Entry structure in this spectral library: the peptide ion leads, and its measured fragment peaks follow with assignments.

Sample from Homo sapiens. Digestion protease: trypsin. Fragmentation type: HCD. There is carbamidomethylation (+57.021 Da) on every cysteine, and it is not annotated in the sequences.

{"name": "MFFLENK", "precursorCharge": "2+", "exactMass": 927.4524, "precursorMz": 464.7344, "Mz": [104.053, 110.072, 120.081, 121.993, 129.103, 132.081, 133.768, 134.994, 147.113, 149.045, 151.042, 167.020, 167.056, 168.055, 169.053, 178.054, 206.100, 210.026, 223.064, 225.044, 225.061, 226.119, 233.165, 243.135, 244.130, 251.122, 261.156, 267.149, 276.118, 278.034, 279.117, 295.144, 304.283, 305.182, 337.151, 342.017, 343.014, 349.210, 355.071, 355.162, 359.029, 360.029, 361.025, 361.231, 372.188, 388.014, 390.199, 418.266, 426.184, 429.089, 431.086, 438.744, 447.118, 449.720, 456.219, 485.161, 503.283, 537.273, 615.314, 633.324, 650.352, 763.555, 797.422, 807.405], "int": [453, 91, 214, 14, 124, 25, 13, 95, 62, 25, 15, 311, 100, 14, 47, 61, 257, 292, 69, 28, 15, 51, 60, 16, 19, 999, 253, 13, 14, 21, 198, 28, 71, 16, 16, 15, 119, 13, 19, 23, 178, 183, 880, 14, 126, 16, 150, 94, 23, 52, 681, 16, 95, 13, 14, 15, 232, 15, 15, 14, 910, 39, 421, 18], "ann": ["M immonium", "", "F immonium", "", "y_1-H2O", "", "", "", "y_1", "", "", "", "", "", "", "", "", "", "", "", "", "", "", "int. LE", "y_2-NH3", "a_2", "y_2", "int. FF-CO", "", "", "b_2", "int. FF", "", "", "", "", "", "", "", "", "", "", "", "", "y_3-H2O", "", "y_3", "", "b_3", "", "", "", "", "", "precursor-NH3++", "", "y_4", "int. FFLE", "", "y_5-NH3", "y_5", "", "y_6", ""]}
Match confidence: 99%